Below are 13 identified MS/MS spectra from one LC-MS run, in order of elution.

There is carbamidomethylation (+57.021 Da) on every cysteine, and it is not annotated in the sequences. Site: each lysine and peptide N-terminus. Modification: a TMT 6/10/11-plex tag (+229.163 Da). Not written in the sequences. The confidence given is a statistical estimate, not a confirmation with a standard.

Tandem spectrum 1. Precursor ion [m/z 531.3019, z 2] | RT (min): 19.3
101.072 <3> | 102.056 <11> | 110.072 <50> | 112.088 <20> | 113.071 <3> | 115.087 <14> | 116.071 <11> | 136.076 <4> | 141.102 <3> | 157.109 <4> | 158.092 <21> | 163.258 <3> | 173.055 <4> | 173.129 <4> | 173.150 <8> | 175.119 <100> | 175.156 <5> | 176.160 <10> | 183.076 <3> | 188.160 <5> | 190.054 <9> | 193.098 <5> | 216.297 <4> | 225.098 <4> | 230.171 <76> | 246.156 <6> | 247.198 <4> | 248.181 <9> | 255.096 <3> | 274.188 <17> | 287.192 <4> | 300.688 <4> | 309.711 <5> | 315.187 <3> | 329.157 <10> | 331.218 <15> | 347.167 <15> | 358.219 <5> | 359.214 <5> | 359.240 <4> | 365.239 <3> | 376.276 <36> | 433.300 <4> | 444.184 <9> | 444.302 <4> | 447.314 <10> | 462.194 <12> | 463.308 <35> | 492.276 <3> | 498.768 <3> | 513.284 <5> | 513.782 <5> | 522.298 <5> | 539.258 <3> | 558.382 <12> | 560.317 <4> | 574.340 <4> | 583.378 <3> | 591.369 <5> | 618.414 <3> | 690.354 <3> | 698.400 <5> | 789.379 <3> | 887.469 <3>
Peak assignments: 175.12 [y(1) +R], 347.17 [y(3) +GD], 462.19 [y(4) +D], 331.22 [b(1) +T], 444.30 [b(2) +L], 358.22 [b(4)^2 +RD], 157.11 [y(1)-H2O], 158.09 [y(1)-NH3], 329.16 [y(3)-H2O], 444.18 [y(4)-H2O], 583.38 [b(3)-NH3], 698.40 [b(4)-NH3], 522.30 [parent-H2O^2], 112.09 [Imm-R-NH3], 230.17 [cleaved tag]
Candidate: TLRDGDR
Match probability: 95%

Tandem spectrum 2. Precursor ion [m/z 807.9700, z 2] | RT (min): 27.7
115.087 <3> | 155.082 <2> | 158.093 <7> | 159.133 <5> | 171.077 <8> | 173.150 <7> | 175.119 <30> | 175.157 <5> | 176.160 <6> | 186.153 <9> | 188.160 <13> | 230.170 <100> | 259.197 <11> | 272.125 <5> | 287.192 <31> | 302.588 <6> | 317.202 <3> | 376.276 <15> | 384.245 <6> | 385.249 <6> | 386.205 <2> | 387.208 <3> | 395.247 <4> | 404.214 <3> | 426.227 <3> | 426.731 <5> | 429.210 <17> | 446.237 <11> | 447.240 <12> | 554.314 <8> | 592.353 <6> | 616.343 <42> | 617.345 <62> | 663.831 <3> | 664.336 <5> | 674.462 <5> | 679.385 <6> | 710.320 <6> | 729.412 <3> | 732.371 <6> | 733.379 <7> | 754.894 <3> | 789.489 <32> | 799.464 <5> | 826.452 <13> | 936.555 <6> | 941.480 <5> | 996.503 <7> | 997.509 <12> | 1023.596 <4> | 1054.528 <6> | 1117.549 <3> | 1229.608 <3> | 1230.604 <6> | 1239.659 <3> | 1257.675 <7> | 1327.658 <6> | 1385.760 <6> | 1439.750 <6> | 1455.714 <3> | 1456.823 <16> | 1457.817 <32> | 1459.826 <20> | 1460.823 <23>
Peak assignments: 376.28 [y(1) +K], 592.35 [y(3) +SE], 679.39 [y(4) +S], 826.45 [y(5) +F], 941.48 [y(6) +D], 317.20 [b(1) +S], 674.46 [b(2) +K], 789.49 [b(3) +D], 936.56 [b(4) +F], 1023.60 [b(5) +S], 1239.66 [b(7) +SE], 799.46 [parent-NH3^2], 230.17 [cleaved tag]
Candidate: SKDFSSEK
Match probability: 90%

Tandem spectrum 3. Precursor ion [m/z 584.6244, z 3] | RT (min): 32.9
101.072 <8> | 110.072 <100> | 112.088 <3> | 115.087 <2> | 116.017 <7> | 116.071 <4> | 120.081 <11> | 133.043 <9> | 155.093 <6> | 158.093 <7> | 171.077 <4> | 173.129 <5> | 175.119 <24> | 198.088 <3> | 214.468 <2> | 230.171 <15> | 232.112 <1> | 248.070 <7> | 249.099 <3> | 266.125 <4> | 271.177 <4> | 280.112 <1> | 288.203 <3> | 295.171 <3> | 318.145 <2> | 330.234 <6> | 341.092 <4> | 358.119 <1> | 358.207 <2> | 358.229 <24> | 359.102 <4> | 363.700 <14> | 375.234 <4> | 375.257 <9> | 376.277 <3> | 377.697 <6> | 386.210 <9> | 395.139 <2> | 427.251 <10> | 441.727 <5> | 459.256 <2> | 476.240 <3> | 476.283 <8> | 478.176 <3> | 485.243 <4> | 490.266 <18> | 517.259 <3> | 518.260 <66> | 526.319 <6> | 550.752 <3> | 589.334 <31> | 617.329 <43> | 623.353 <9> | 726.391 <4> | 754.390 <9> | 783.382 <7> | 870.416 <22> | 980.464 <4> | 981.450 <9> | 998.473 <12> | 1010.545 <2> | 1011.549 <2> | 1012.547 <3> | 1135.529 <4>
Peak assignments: 175.12 [y(1) +R], 288.20 [y(2) +L], 375.23 [y(3) +S], 476.28 [y(4) +T], 623.35 [y(5) +F], 783.38 [y(6) +C], 870.42 [y(7) +S], 998.47 [y(8) +Q], 1135.53 [y(9) +H], 358.23 [b(1) +Q], 518.26 [b(2) +C], 617.33 [b(3) +V], 754.39 [b(4) +H], 377.70 [b(4)^2], 441.73 [b(5)^2 +Q], 485.24 [b(6)^2 +S], 158.09 [y(1)-NH3], 271.18 [y(2)-NH3], 358.21 [y(3)-NH3], 459.26 [y(4)-NH3], 980.46 [y(8)-H2O], 981.45 [y(8)-NH3], 476.24 [b(6)-H2O^2], 330.23 [a(1)], 490.27 [a(2)], 589.33 [a(3)], 726.39 [a(4)], 248.07 [int(SC)], 266.13 [int(HQ)], 395.14 [int(SCF)], 101.07 [Imm-Q], 110.07 [Imm-H], 112.09 [Imm-R-NH3], 120.08 [Imm-F], 133.04 [Imm-C(cam)], 230.17 [cleaved tag]
Candidate: QCVHQSCFTSLR
Match probability: 99%

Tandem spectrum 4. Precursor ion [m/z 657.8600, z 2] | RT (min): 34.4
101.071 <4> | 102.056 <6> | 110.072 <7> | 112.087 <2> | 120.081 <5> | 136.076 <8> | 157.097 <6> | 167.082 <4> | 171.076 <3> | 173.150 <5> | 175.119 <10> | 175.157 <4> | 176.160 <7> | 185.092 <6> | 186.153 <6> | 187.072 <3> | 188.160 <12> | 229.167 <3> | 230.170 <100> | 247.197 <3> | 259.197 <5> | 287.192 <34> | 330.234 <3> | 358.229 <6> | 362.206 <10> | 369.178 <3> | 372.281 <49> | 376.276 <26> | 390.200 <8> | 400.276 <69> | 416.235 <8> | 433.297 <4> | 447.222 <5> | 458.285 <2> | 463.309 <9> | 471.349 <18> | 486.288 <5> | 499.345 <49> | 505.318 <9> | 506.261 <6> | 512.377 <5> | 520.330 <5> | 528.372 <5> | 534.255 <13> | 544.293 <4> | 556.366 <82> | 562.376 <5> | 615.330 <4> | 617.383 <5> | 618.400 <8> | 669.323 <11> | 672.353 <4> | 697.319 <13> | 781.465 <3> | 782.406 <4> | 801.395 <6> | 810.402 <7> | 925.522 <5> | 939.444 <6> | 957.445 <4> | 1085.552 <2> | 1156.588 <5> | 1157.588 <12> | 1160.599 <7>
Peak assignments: 376.28 [y(1) +K], 505.32 [y(2) +E], 618.40 [y(3) +L], 781.47 [y(4) +Y], 925.52 [y(6) +GS], 390.20 [b(1) +C], 447.22 [b(2) +G], 534.26 [b(3) +S], 697.32 [b(4) +Y], 810.40 [b(5) +L], 939.44 [b(6) +E], 362.21 [a(1)], 506.26 [a(3)], 669.32 [a(4)], 782.41 [a(5)], 102.06 [Imm-E], 136.08 [Imm-Y], 230.17 [cleaved tag]
Candidate: CGSYLEK
Match probability: 99%
Further peaks fit a co-eluting peptide: QQEGEASSQDMTAQVTSPSGK (4+), giving 433.30 [y(2)], 486.29 [b(2)], 520.33 [y(3)], 615.33 [b(3)], 617.38 [y(4)], 672.35 [b(4)], 801.40 [b(5)]

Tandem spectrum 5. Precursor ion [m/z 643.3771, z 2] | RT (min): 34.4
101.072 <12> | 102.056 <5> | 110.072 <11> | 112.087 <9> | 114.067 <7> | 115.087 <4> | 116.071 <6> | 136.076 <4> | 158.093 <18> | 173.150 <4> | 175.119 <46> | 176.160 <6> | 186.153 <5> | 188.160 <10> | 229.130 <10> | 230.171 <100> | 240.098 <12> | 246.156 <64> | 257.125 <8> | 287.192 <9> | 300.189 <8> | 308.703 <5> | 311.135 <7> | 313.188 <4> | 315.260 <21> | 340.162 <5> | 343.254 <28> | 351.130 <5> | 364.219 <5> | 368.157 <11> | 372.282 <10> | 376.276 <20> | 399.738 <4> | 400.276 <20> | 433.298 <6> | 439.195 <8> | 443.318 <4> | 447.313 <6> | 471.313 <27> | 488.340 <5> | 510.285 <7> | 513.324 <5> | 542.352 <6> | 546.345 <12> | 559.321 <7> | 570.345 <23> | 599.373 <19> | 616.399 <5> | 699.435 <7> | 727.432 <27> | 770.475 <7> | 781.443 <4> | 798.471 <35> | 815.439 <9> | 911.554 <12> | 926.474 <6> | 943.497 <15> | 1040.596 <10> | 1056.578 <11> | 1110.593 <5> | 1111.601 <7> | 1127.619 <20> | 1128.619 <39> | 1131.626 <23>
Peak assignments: 175.12 [y(1) +R], 246.16 [y(2) +A], 559.32 [y(5) +ALE], 815.44 [y(7) +QQ], 943.50 [y(8) +Q], 343.25 [b(1) +L], 471.31 [b(2) +Q], 599.37 [b(3) +Q], 727.43 [b(4) +Q], 798.47 [b(5) +A], 911.55 [b(6) +L], 1040.60 [b(7) +E], 158.09 [y(1)-NH3], 229.13 [y(2)-NH3], 926.47 [y(8)-NH3], 781.44 [b(5)-NH3], 315.26 [a(1)], 443.32 [a(2)], 699.44 [a(4)], 770.48 [a(5)], 257.13 [int(QQ)], 313.19 [int(QAL)], 101.07 [Imm-Q], 102.06 [Imm-E], 112.09 [Imm-R-NH3], 230.17 [cleaved tag]
Candidate: LQQQALEAR
Match probability: 99%

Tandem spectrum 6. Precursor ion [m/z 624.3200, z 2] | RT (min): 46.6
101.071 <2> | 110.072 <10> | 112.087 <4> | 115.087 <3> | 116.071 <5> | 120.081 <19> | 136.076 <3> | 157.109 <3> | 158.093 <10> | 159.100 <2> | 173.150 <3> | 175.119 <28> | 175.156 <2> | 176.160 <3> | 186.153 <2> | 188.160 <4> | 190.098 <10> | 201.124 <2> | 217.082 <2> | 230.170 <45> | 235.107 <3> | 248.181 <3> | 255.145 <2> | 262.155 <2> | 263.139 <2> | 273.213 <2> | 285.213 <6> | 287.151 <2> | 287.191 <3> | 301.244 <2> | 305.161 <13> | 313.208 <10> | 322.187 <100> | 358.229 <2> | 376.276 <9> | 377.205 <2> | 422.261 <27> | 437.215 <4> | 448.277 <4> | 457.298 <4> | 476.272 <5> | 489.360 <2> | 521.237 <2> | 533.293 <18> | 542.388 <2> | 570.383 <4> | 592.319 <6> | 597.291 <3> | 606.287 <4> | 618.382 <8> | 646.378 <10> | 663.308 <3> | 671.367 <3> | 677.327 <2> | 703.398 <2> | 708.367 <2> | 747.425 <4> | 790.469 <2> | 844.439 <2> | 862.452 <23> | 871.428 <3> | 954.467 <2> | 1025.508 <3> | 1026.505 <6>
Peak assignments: 175.12 [y(1) +R], 322.19 [y(2) +F], 437.22 [y(3) +D], 708.37 [y(6) +GIT], 871.43 [y(7) +Y], 377.21 [b(1) +M[+15.9949]], 597.29 [b(3) +YG], 157.11 [y(1)-H2O], 158.09 [y(1)-NH3], 305.16 [y(2)-NH3], 521.24 [y(4)-NH3], 476.27 [b(2)-CH4SO], 533.29 [b(3)-CH4SO], 646.38 [b(4)-CH4SO], 747.43 [b(5)-CH4SO], 862.45 [b(6)-CH4SO], 592.32 [parent-CH4SO^2], 112.09 [Imm-R-NH3], 120.08 [Imm-F], 136.08 [Imm-Y], 230.17 [cleaved tag]
Candidate: M[+15.9949]YGITDFR
Match probability: 99%

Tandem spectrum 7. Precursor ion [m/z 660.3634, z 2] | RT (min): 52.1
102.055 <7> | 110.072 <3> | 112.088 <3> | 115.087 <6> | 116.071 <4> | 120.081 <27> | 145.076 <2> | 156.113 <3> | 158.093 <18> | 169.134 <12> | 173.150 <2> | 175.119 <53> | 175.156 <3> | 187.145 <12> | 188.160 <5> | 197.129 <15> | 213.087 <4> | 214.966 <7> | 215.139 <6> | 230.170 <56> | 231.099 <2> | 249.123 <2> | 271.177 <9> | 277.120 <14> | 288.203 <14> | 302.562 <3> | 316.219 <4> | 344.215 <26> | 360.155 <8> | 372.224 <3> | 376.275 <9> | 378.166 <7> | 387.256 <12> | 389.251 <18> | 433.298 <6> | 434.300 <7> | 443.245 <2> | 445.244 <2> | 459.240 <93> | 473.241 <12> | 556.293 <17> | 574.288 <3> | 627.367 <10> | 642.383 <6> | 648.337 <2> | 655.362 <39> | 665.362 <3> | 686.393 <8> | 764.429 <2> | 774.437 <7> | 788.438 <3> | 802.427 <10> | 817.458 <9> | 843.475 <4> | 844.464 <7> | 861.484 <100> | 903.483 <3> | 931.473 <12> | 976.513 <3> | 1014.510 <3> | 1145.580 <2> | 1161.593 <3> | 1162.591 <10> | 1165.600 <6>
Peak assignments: 175.12 [y(1) +R], 288.20 [y(2) +L], 389.25 [y(3) +T], 665.36 [y(5) +FE], 764.43 [y(6) +V], 861.48 [y(7) +P], 976.51 [y(8) +D], 344.22 [b(1) +N], 459.24 [b(2) +D], 556.29 [b(3) +P], 655.36 [b(4) +V], 802.43 [b(5) +F], 931.47 [b(6) +E], 158.09 [y(1)-NH3], 271.18 [y(2)-NH3], 372.22 [y(3)-NH3], 648.34 [y(5)-NH3], 843.48 [y(7)-H2O], 844.46 [y(7)-NH3], 1014.51 [b(7)-H2O], 316.22 [a(1)], 627.37 [a(4)], 774.44 [a(5)], 903.48 [a(6)], 169.13 [int(PV-CO)], 187.15 [int(TL-CO)], 197.13 [int(PV)], 213.09 [int(DP)], 215.14 [int(TL)], 231.10 [int(ET)], 249.12 [int(FE-CO)], 277.12 [int(FE)], 360.16 [int(FET-H2O)], 378.17 [int(FET)], 473.24 [int(PVFE)], 574.29 [int(PVFET)], 102.06 [Imm-E], 112.09 [Imm-R-NH3], 120.08 [Imm-F], 230.17 [cleaved tag]
Candidate: NDPVFETLR
Match probability: 99%

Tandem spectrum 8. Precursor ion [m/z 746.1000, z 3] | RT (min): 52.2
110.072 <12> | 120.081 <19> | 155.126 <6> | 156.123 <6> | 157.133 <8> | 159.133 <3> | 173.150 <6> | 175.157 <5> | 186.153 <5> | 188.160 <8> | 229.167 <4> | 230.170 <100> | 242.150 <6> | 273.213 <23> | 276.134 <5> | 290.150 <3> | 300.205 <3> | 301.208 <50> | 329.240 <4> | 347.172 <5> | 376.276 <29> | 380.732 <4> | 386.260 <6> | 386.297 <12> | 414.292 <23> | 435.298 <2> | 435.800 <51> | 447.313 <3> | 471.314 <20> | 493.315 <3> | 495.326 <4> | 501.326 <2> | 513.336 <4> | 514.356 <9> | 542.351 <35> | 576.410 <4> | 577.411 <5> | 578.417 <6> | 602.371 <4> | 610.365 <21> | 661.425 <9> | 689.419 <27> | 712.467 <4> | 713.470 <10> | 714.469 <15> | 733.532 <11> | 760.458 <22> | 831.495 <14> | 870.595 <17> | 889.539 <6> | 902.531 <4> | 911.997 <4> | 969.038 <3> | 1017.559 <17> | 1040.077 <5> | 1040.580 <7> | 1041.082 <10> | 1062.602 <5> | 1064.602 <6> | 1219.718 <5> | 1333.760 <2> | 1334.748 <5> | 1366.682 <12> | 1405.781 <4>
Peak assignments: 376.28 [y(1) +K], 733.53 [y(2) +K], 870.60 [y(3) +H], 435.80 [y(3)^2], 493.32 [y(4)^2 +D], 1219.72 [y(6) +SF], 610.37 [y(6)^2], 1334.75 [y(7) +D], 1405.78 [y(8) +A], 912.00 [y(13)^2], 301.21 [b(1) +A], 414.29 [b(2) +I], 471.31 [b(3) +G], 542.35 [b(4) +A], 689.42 [b(5) +F], 760.46 [b(6) +A], 831.50 [b(7) +A], 902.53 [b(8) +A], 1017.56 [b(9) +D], 1366.68 [b(12) +SFD], 273.21 [a(1)], 386.30 [a(2)], 514.36 [a(4)], 661.43 [a(5)], 242.15 [int(IGA)], 276.13 [int(GAF)], 290.15 [int(AFA)], 347.17 [int(GAFA)], 495.33 [int(HK)], 110.07 [Imm-H], 120.08 [Imm-F], 230.17 [cleaved tag]
Candidate: AIGAFAAADSFDHKK
Match probability: 99%

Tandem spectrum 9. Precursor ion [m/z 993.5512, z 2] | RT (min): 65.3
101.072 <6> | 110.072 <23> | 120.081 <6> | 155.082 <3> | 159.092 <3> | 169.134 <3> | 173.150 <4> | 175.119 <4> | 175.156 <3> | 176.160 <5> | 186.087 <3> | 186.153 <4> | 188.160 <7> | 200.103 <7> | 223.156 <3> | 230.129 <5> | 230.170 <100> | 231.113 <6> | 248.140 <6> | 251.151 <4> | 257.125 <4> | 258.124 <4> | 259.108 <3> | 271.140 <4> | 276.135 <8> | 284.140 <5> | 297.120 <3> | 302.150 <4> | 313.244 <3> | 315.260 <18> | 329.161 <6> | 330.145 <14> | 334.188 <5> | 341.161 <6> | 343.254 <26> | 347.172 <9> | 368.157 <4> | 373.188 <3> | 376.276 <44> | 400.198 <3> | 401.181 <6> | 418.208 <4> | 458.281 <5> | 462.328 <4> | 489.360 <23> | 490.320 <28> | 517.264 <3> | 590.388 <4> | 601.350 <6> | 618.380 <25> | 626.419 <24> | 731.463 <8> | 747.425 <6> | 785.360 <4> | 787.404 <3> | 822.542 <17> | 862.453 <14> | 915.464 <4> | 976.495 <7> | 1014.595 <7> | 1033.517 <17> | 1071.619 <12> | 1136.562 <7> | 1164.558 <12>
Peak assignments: 376.28 [y(1) +K], 489.36 [y(2) +L], 626.42 [y(3) +H], 822.54 [y(5) +PV], 343.25 [b(1) +L], 490.32 [b(2) +F], 618.38 [b(3) +Q], 747.43 [b(4) +E], 862.45 [b(5) +D], 976.50 [b(6) +N], 1033.52 [b(7) +G], 1164.56 [b(8) +M], 601.35 [b(3)-NH3], 315.26 [a(1)], 462.33 [a(2)], 590.39 [a(3)], 1136.56 [a(8)], 223.16 [int(HL-CO)], 248.14 [int(FQ-CO)], 251.15 [int(HL)], 276.14 [int(FQ)], 334.19 [int(PVH)], 101.07 [Imm-Q], 110.07 [Imm-H], 120.08 [Imm-F], 230.17 [cleaved tag]
Candidate: LFQEDNGMPVHLK
Match probability: 99%

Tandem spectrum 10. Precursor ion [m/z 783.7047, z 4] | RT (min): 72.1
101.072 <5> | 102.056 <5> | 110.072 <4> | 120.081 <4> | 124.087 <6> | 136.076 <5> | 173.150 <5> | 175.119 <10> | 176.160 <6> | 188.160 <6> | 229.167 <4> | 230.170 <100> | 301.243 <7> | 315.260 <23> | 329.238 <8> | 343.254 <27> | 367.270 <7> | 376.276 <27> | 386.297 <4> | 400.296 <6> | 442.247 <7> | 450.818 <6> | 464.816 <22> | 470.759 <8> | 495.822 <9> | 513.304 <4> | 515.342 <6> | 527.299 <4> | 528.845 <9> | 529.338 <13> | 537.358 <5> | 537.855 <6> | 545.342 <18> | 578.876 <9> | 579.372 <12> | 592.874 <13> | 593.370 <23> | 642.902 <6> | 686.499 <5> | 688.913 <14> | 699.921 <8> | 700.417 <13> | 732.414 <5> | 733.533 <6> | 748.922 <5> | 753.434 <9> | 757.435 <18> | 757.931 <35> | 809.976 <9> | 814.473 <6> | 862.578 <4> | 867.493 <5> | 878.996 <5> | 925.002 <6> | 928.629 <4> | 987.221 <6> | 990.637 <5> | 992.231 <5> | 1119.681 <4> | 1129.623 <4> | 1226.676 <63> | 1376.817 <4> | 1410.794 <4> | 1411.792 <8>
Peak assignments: 376.28 [y(1) +K], 733.53 [y(2) +K], 367.27 [y(2)^2], 862.58 [y(3) +E], 990.64 [y(4) +Q], 495.82 [y(4)^2], 1119.68 [y(5) +E], 1376.82 [y(8) +GSL], 688.91 [y(8)^2], 753.43 [y(9)^2 +E], 809.98 [y(10)^2 +L], 867.49 [y(11)^2 +D], 925.00 [y(12)^2 +D], 329.24 [b(1) +V], 686.50 [b(2) +K], 400.30 [b(3)^2 +L], 928.63 [b(4) +E], 464.82 [b(4)^2], 528.85 [b(5)^2 +Q], 592.87 [b(6)^2 +Q], 699.92 [b(8)^2 +VD], 757.44 [b(9)^2 +D], 748.92 [b(9)-NH3^2], 301.24 [a(1)], 101.07 [Imm-Q], 102.06 [Imm-E], 230.17 [cleaved tag], 700.42 [b(8)^2 iso1]
Candidate: VKLEQQVDDLEGSLEQEKK
Match probability: 99%

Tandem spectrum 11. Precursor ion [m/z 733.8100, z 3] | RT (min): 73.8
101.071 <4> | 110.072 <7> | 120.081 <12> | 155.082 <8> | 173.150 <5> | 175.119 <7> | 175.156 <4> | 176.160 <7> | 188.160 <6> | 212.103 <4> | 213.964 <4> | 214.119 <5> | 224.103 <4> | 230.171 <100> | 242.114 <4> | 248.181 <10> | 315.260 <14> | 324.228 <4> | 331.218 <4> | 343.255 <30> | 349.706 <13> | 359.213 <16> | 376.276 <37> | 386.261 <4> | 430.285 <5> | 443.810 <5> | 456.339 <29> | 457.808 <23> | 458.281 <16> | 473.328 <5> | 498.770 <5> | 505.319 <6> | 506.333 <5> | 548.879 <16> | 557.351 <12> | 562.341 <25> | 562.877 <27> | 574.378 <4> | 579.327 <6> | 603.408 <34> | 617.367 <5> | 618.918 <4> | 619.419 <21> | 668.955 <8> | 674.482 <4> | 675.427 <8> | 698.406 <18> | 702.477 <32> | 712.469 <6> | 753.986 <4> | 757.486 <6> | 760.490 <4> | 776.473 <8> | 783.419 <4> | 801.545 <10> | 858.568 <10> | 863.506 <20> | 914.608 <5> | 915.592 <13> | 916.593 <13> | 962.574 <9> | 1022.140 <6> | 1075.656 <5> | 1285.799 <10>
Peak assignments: 376.28 [y(1) +K], 505.32 [y(2) +E], 562.34 [y(3) +G], 675.43 [y(4) +L], 776.47 [y(5) +T], 863.51 [y(6) +S], 962.57 [y(7) +V], 1075.66 [y(8) +L], 1285.80 [y(10) +PL], 359.21 [b(1) +E], 458.28 [b(2) +V], 557.35 [b(3) +V], 914.61 [b(4) +K], 457.81 [b(4)^2], 506.33 [b(5)^2 +P], 562.88 [b(6)^2 +L], 619.42 [b(7)^2 +L], 668.96 [b(8)^2 +V], 712.47 [b(9)^2 +S], 753.99 [b(10)-H2O^2], 331.22 [a(1)], 430.29 [a(2)], 324.23 [int(PLL)], 230.17 [cleaved tag]
Candidate: EVVKPLLVSTLGEK
Match probability: 90%

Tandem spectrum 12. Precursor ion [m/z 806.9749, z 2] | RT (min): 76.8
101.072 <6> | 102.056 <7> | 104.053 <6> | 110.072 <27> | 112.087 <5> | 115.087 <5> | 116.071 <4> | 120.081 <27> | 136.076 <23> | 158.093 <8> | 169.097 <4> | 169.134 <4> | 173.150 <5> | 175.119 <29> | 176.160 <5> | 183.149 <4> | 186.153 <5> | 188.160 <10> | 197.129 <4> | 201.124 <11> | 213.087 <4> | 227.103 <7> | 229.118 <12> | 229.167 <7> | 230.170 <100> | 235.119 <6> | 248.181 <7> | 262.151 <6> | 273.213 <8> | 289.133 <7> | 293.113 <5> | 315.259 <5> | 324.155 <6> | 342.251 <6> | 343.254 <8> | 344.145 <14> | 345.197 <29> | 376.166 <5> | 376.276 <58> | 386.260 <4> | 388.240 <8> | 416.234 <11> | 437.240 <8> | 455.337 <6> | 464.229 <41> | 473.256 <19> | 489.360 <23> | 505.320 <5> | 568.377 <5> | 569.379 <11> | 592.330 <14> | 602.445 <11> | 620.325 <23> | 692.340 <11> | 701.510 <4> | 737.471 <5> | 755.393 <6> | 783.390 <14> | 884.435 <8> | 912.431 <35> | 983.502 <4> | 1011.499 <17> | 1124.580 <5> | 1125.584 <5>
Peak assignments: 376.28 [y(1) +K], 489.36 [y(2) +L], 602.45 [y(3) +I], 701.51 [y(4) +V], 345.20 [b(1) +D], 416.23 [b(2) +A], 473.26 [b(3) +G], 620.33 [b(4) +F], 783.39 [b(5) +Y], 912.43 [b(6) +E], 1011.50 [b(7) +V], 1124.58 [b(8) +I], 388.24 [a(2)], 592.33 [a(4)], 755.39 [a(5)], 884.44 [a(6)], 983.50 [a(7)], 102.06 [Imm-E], 120.08 [Imm-F], 136.08 [Imm-Y], 230.17 [cleaved tag], 1125.58 [b(8) iso1]
Candidate: DAGFYEVILK
Match probability: 99%

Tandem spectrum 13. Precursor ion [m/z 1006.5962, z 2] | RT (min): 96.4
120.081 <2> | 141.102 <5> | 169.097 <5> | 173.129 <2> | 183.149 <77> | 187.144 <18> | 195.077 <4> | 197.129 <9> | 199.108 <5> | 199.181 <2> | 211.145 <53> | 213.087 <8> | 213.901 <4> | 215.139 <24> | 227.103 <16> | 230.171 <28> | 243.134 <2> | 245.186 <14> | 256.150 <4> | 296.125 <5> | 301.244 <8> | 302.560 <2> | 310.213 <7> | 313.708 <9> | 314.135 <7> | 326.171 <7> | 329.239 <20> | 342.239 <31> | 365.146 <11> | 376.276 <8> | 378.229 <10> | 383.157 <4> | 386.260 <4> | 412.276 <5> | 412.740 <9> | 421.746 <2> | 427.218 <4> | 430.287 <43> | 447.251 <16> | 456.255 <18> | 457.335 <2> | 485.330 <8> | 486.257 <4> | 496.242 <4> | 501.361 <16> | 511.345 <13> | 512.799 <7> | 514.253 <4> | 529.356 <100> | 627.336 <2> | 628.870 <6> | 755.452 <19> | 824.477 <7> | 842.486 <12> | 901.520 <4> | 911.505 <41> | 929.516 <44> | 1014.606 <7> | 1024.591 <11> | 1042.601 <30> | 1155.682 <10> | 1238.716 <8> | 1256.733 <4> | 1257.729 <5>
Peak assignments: 245.19 [y(2) +LL], 342.24 [y(3) +P], 1257.73 [y(12)], 329.24 [b(1) +V], 430.29 [b(2) +T], 529.36 [b(3) +V], 755.45 [b(5) +PE], 842.49 [b(6) +S], 929.52 [b(7) +S], 1042.60 [b(8) +L], 1155.68 [b(9) +I], 1256.73 [b(10) +T], 412.28 [b(2)-H2O], 511.35 [b(3)-H2O], 824.48 [b(6)-H2O], 911.51 [b(7)-H2O], 1024.59 [b(8)-H2O], 1238.72 [b(10)-H2O], 301.24 [a(1)], 501.36 [a(3)], 901.52 [a(7)], 1014.61 [a(8)], 141.10 [int(AP-CO)], 169.10 [int(AP)], 183.15 [int(PL-CO)], 187.14 [int(IT-CO)], 197.13 [int(VP)], 199.11 [int(PE-CO)], 211.15 [int(PL)], 215.14 [int(IT)], 227.10 [int(PE)], 243.13 [int(LE)], 296.13 [int(PES-H2O)], 314.14 [int(PES)], 326.17 [int(VPE)], 427.22 [int(TVPE)], 514.25 [int(PESSL)], 627.34 [int(PESSLI)], 230.17 [cleaved tag]
Candidate: VTVPESSLITLETAPLL
Match probability: 99%

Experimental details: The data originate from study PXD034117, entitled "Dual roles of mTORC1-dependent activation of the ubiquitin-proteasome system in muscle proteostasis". Material from Mus musculus was analysed. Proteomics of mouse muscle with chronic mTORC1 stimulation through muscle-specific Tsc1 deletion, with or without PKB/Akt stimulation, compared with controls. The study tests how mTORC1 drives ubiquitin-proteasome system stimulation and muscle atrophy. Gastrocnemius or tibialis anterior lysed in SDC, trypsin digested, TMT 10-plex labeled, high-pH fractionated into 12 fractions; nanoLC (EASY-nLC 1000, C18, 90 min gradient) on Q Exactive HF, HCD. Experimental condition: material: skeletal muscle. The peptides come from proteins digested with trypsin. The instrument used was Q Exactive HF.